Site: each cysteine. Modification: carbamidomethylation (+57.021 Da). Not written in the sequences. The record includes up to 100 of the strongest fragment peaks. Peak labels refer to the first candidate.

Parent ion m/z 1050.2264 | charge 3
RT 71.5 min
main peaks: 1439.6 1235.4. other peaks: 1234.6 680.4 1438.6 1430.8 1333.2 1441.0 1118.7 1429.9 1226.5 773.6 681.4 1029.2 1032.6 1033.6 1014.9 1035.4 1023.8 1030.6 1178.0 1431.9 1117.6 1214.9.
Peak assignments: y6 (680.4) | y6 13C (681.4) | b7 (773.6) | b23^2 (1234.6) | b25^2 (1333.2)
Best candidate: STTLRVDQSILTGESVSVIKHTDPVPDPR via the M+1 peak
P(correct): 0.90
Theoretical neutral mass: 3146.6572 Da
Bonds covered: 3 of 28
Residues whose order the peaks leave open: S1-D7, Q8-D23, P24-V25, P26-R29

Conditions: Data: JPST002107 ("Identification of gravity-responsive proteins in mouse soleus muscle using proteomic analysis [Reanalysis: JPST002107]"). The sample analysed here came from Mus musculus. Digestion was done with trypsin. Run on LTQ Orbitrap Elite, fragmented with CID. Fragment masses are of low resolution, good to about 0.5 m/z.